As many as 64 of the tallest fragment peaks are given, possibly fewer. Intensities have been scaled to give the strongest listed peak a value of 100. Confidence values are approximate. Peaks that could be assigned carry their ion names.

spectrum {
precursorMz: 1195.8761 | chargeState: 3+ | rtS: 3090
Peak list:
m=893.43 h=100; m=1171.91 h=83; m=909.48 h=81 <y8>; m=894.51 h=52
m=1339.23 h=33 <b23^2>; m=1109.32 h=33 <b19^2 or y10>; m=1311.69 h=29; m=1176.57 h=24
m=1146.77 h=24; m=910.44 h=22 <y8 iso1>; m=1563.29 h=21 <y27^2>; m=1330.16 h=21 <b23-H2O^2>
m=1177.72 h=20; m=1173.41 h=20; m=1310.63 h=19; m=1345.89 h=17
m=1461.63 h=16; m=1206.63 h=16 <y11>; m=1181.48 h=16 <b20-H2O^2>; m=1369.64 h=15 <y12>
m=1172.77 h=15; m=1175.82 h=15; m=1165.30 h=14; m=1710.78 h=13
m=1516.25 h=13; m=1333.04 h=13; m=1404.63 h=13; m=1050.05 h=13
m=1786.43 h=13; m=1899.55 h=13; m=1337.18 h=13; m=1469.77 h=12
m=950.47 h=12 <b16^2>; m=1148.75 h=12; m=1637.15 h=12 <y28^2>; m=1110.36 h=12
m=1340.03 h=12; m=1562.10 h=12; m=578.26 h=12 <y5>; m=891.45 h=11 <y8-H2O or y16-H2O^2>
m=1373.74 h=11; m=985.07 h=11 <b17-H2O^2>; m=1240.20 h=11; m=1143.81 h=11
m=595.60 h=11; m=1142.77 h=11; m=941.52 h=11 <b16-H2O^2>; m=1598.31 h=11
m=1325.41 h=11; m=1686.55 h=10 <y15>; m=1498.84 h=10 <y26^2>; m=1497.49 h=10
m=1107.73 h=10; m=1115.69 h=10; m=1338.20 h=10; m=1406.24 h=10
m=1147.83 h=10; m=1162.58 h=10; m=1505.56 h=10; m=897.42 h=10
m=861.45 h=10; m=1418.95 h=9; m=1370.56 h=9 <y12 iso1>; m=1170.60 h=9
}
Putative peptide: VTLFEGENFQGC[Carbamidomethyl]KFELSDDYPSLPSM[Oxidation]GWTSK 0.90
PTMs: carbamidomethylation on C12 and oxidation on M26
Chemical formula: C160H233N37O53S2
Matched intensity: 31%
Cleavages seen: 8 of 30
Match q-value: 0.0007
Source protein: Beta-crystallin A2 (Cryba2, F7ET28)
Taxon: Rattus norvegicus

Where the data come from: Derived from Rattus norvegicus. The sample: strain: Brown Norway; material: retina. Digestion of the proteins employed trypsin. Measured on LTQ Orbitrap Velos. Fragments were measured at unit resolution, so match them within 0.5 m/z.